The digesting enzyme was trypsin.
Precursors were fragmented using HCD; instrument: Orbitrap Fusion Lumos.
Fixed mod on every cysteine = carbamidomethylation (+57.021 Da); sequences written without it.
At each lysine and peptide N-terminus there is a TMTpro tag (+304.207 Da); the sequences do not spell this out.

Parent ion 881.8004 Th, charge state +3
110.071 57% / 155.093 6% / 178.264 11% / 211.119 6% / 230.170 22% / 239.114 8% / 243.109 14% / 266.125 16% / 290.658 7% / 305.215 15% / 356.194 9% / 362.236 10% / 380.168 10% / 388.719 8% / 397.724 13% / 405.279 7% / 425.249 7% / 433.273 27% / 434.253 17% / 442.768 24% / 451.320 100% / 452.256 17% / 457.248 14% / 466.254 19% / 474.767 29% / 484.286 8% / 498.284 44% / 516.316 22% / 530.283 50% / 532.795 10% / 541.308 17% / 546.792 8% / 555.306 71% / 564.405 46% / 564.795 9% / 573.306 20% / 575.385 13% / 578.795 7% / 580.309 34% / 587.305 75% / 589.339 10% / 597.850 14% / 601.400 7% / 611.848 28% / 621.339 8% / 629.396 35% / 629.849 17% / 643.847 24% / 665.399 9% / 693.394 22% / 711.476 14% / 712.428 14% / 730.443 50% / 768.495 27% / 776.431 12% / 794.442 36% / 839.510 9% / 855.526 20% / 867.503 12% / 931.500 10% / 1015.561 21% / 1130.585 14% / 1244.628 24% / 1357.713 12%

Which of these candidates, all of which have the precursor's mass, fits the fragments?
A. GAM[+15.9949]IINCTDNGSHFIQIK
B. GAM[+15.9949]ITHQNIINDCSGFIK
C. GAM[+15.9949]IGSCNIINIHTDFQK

Option B: GAM[+15.9949]ITHQNIINDCSGFIK.

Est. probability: 99%
Matched peaks:
110.071 imm(H)
211.119 internal-TH-CO
239.114 internal-TH
243.109 internal-QN
266.125 internal-HQ
305.215 cleaved tag
356.194 internal-QNI
362.236 b1
380.168 internal-HQN
405.279 a2
433.273 b2
451.320 y1
457.248 b6-H2O²⁺
466.254 b6²⁺
530.283 b7²⁺
564.405 y2
578.795 b8-NH3²⁺
580.309 b3
587.305 b8²⁺
629.396 b4-CH4SO
643.847 b9²⁺
665.399 a4
693.394 b4
711.476 y3
730.443 b5-CH4SO
768.495 y4
776.431 b5-H2O
794.442 b5
855.526 y5
867.503 b6-CH4SO
931.500 b6
1015.561 y6
1130.585 y7
1244.628 y8
1357.713 y9